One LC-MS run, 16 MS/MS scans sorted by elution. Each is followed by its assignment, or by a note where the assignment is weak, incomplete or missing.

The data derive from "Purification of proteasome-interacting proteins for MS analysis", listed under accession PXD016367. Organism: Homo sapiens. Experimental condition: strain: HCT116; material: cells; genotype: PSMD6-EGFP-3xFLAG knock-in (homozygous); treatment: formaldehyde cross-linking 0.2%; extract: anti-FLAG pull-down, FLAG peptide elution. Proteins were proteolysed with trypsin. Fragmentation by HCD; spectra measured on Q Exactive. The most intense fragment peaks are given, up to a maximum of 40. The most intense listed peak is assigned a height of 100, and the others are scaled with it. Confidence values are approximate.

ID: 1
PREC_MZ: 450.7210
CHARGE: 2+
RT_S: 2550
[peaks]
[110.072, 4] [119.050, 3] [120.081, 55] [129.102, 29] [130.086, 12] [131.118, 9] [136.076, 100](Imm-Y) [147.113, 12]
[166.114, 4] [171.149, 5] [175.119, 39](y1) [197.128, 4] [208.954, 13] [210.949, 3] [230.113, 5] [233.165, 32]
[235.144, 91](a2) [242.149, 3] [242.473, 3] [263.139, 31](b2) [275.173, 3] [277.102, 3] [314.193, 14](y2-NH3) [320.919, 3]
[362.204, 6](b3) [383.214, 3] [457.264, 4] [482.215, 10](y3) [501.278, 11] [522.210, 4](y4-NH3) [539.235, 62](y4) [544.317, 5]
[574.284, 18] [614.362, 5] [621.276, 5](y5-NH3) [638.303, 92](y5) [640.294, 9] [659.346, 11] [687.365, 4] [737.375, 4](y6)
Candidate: YVVGC[Trioxidation]RR (fairly confident)
Molecular formula: C36H61N13O12S
Calculated monoisotopic mass: 899.4283 Da
Matched intensity: 62%
Neutral mass: 899.427 Da

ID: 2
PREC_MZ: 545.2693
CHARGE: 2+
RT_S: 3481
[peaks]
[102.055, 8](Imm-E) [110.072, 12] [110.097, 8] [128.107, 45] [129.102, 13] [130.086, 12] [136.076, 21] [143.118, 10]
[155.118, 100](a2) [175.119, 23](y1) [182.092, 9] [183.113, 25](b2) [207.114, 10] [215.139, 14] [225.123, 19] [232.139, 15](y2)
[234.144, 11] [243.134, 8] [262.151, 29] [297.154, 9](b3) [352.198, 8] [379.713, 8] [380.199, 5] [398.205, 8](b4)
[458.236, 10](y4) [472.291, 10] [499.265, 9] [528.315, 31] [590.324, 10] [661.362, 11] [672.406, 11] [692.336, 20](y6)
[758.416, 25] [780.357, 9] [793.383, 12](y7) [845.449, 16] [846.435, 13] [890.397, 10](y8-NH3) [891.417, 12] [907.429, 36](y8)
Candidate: [Delta:H(2)C(2)]-GVNTFSPEGR (leaning)
Neutral mass: 1088.524 Da

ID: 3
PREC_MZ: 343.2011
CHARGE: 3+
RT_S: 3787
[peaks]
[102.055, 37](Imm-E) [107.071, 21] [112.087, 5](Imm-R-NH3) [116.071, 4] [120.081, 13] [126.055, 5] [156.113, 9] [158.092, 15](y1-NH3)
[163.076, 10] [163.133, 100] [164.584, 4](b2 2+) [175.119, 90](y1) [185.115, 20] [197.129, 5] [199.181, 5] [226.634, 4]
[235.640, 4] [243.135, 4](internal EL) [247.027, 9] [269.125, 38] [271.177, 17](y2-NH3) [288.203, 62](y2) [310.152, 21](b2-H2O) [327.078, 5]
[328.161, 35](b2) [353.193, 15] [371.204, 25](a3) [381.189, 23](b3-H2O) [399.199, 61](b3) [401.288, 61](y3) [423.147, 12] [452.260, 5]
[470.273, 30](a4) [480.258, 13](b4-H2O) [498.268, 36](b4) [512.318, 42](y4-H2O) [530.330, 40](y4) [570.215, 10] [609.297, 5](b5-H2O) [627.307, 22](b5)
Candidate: [Acetyl]-ERAVELLR (fairly confident)
Molecular formula: C44H78N14O14
Calculated monoisotopic mass: 1026.5822 Da
Matched intensity: 69%
Neutral mass: 1026.581 Da

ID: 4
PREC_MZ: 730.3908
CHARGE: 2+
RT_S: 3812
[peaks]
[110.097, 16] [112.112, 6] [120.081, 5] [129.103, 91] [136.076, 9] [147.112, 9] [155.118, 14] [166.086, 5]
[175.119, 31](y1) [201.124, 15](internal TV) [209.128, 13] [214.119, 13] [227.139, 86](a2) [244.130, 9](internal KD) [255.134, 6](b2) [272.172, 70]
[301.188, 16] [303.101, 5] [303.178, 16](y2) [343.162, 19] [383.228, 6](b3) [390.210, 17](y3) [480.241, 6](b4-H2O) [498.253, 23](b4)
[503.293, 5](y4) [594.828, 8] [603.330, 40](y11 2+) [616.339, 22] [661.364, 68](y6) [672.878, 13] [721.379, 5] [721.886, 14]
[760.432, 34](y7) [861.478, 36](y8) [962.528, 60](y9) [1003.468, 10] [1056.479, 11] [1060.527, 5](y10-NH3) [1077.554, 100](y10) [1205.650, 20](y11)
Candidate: [Delta:H(2)C(2)]-DIKDTTVGTLSQR (leaning)
Neutral mass: 1458.767 Da

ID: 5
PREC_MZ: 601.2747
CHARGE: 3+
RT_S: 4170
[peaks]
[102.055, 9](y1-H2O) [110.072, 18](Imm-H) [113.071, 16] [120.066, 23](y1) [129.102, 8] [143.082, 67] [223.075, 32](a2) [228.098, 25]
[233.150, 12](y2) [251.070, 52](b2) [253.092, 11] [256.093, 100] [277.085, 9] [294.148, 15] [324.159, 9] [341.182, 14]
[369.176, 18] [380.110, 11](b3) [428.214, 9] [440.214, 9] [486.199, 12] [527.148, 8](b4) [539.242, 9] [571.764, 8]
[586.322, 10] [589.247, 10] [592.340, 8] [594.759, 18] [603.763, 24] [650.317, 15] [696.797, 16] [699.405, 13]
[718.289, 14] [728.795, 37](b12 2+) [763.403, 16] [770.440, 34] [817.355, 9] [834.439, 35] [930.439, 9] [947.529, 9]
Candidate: SM[Dioxidation]EM[Oxidation]LVEHQAHDILT (tentative)
Neutral mass: 1800.802 Da

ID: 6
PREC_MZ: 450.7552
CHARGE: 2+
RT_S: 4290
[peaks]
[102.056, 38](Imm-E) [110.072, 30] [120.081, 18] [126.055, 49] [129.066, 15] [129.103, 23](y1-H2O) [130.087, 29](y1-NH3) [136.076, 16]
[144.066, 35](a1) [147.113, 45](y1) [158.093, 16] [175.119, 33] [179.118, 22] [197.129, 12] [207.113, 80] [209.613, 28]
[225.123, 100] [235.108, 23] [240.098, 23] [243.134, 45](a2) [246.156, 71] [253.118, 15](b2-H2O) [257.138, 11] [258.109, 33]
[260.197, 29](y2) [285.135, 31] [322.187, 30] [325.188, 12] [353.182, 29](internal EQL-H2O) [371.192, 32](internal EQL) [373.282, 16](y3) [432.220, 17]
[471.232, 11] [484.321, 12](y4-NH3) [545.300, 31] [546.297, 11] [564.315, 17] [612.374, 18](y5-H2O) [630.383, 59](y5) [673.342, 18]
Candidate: [Acetyl]-EVEQLIK (leaning)
Neutral mass: 899.496 Da

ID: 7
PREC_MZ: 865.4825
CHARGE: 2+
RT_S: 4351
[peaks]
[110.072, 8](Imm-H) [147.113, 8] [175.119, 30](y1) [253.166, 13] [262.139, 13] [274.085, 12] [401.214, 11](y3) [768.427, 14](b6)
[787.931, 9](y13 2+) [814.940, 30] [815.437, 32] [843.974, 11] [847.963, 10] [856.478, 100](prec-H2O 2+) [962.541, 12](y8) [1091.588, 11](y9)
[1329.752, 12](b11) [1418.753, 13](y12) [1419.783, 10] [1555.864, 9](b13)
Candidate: [Acetyl]-LREVVETPLLHPER (doubtful)
Neutral mass: 1728.950 Da

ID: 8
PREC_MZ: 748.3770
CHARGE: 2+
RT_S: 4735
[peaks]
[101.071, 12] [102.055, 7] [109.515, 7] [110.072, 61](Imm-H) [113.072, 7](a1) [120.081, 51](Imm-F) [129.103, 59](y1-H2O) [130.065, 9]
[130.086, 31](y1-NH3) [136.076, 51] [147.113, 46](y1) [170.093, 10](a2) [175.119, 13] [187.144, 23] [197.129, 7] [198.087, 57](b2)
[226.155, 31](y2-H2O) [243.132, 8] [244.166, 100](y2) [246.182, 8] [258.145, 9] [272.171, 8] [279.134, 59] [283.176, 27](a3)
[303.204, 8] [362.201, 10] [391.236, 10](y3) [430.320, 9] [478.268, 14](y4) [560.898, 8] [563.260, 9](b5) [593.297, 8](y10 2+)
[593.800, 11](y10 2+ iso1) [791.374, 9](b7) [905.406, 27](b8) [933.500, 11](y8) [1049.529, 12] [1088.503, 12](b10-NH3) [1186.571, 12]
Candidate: [Delta:H(2)C(2)]-NGIHDLDNISFPK (fairly confident)
Calculated monoisotopic mass: 1494.7467 Da
Matched intensity: 68%
Neutral mass: 1494.739 Da

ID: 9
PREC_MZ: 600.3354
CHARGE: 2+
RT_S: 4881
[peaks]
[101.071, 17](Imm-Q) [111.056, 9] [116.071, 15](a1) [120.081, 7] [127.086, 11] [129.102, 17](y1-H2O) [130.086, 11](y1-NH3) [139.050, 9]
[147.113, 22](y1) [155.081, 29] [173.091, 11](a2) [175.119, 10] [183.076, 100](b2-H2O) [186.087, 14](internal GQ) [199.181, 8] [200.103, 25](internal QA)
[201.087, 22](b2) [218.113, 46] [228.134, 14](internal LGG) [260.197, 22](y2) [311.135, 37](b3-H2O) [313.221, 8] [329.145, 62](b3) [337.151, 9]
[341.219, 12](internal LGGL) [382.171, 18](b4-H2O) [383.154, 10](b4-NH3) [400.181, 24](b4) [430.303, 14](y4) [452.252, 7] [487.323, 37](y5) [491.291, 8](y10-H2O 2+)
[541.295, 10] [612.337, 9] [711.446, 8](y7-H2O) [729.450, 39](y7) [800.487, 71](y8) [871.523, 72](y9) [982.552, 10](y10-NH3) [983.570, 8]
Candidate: [Acetyl]-TGQAAELGGLLK (leaning)
Neutral mass: 1198.656 Da

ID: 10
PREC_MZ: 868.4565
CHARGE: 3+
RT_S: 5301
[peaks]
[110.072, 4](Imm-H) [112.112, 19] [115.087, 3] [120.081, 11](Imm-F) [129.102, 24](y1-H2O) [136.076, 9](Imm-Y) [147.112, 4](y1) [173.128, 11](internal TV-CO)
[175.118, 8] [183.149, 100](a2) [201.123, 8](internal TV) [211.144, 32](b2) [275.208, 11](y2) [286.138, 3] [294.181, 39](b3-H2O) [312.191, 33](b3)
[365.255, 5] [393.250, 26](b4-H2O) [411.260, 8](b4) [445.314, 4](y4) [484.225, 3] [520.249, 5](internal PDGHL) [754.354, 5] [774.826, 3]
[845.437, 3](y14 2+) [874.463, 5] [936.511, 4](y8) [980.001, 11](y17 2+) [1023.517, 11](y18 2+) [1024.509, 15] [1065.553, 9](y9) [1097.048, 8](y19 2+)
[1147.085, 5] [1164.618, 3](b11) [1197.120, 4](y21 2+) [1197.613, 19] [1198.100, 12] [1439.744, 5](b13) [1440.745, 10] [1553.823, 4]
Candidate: [Delta:H(2)C(2)]-AITVFSPDGHLFQVEYAQEAVKK (leaning)
Neutral mass: 2602.348 Da

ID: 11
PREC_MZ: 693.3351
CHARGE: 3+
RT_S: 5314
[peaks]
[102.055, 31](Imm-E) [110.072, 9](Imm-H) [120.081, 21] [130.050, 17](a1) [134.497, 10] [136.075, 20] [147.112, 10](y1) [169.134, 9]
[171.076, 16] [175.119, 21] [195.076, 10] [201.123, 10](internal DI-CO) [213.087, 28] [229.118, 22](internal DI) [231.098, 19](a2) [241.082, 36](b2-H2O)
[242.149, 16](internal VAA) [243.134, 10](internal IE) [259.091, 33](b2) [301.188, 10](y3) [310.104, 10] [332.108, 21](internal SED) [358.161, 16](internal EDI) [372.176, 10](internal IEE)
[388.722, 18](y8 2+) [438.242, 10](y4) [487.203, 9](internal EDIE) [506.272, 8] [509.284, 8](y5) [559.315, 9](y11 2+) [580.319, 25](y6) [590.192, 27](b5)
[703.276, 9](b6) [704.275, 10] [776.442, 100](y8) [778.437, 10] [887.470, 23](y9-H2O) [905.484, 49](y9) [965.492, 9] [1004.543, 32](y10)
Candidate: [Acetyl]-DTSEDIEELVEPVAAHGPK (fairly confident)
Molecular formula: C89H140N22O35
Calculated monoisotopic mass: 2076.9851 Da
Matched intensity: 77%
Neutral mass: 2076.983 Da

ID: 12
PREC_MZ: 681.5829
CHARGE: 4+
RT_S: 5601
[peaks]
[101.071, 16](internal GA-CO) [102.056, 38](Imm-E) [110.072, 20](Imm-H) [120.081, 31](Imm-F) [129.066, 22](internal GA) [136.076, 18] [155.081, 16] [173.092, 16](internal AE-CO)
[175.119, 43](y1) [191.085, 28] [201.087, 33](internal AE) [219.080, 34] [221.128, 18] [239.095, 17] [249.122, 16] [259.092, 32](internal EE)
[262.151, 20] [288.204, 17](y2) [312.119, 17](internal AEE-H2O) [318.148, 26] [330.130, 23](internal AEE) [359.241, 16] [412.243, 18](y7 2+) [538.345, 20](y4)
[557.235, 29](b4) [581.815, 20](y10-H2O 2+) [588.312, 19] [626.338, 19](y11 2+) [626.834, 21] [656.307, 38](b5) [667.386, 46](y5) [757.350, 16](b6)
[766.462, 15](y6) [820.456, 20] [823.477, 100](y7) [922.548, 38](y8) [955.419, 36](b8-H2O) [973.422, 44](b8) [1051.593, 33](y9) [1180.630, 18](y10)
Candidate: [Acetyl]-TFEHVTSEIGAEEAEEVGVEHLLR (leaning)
Neutral mass: 2722.302 Da

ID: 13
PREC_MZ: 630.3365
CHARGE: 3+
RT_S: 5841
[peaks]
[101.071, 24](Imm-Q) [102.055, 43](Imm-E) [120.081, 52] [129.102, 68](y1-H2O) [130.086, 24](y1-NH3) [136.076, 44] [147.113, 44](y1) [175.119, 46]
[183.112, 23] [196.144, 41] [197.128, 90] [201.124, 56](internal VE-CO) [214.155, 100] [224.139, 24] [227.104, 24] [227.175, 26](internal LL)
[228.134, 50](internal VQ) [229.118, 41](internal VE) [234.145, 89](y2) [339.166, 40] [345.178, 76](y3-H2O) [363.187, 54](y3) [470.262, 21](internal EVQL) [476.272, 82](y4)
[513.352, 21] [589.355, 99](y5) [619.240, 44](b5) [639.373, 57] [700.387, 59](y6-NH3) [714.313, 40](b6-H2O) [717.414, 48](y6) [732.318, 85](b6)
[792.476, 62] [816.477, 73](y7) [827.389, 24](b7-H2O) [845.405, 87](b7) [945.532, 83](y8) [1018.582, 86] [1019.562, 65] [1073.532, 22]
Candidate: [Acetyl]-M[Oxidation]DDKALLVEVQLLESK (leaning)
Neutral mass: 1887.988 Da

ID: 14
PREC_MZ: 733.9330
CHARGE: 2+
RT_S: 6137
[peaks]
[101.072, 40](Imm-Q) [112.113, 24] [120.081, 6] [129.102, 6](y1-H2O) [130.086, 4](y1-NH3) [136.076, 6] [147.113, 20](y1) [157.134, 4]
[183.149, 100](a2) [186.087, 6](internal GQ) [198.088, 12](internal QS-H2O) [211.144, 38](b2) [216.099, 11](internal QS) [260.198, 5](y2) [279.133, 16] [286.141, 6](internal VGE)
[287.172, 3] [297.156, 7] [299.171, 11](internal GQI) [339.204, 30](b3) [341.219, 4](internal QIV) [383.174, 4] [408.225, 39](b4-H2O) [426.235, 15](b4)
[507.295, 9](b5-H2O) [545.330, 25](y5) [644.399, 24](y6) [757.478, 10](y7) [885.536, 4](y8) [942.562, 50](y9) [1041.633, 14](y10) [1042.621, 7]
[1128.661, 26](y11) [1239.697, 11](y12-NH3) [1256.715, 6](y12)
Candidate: [Delta:H(2)C(2)]-ALQSVGQIVGEVLK (fairly confident)
Calculated monoisotopic mass: 1465.8504 Da
Matched intensity: 87%
Neutral mass: 1465.851 Da

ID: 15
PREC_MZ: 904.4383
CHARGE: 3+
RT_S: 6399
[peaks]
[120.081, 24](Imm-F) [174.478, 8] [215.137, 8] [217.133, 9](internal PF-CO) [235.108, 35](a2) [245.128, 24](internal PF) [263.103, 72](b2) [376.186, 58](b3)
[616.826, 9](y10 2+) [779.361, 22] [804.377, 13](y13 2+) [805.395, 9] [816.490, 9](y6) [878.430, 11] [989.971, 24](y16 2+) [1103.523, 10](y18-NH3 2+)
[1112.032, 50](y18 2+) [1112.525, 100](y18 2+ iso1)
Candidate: DFLLPFLEEPM[Dioxidation]DTEADLQFRPR (doubtful)
Neutral mass: 2710.293 Da

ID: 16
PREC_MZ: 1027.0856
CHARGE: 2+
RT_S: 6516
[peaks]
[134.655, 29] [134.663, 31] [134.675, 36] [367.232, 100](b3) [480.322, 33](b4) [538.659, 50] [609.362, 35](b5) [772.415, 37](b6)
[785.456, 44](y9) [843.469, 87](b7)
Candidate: [Delta:H(2)C(2)]-LVQIEYALAAVAGGAPSVGIK (tentative)
Neutral mass: 2052.157 Da